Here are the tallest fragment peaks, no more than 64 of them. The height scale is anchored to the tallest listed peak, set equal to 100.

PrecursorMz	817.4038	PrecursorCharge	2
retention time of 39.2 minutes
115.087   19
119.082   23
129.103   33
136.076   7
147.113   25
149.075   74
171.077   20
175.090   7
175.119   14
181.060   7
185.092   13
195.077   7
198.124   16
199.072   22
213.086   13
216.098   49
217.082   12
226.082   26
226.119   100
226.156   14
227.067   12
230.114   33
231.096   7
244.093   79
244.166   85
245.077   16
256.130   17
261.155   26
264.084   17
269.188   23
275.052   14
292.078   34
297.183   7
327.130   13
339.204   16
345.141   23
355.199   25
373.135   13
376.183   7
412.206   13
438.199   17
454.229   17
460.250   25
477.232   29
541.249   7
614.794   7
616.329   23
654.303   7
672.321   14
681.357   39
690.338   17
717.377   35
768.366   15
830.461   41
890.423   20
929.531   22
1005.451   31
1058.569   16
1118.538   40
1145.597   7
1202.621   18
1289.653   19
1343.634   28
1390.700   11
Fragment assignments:
129.103: y1-H2O
147.113: y1
216.098: a2
226.082: b2-H2O
226.156: y2-H2O
227.067: b2-NH3
244.093: b2
244.166: y2
327.130: b3-H2O
345.141: b3
355.199: y3-H2O
616.329: y6
717.377: y7
830.461: y8
929.531: y9
1058.569: y10
1145.597: y11
1202.621: y12
1289.653: y13
1390.700: y14
Peptide: NETSGSEVLTGVSEPK
Confidence: confident
Precursor mass error: +5.4 ppm; Share of listed intensity explained: 39%; Backbone bonds with an ion: 11 of 15; Protein's organism: Felis catus; Neutral mass: 1632.793 Da
Probably co-isolated: MC(+57.02)PQIDAENVTDNK/2 at m/z 817.87, with y2 261.155, b2 292.078, y3 376.183, y4 477.232, y6 690.338, y8 890.423, y9 1005.451, y12 1343.634

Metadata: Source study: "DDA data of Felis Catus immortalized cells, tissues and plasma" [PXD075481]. Organism: Felis catus. Sample conditions: material: brain tissue; health: healthy. Digestion was done with trypsin. The peptide ions were fragmented by HCD; the mass spectrometer was Q Exactive HF.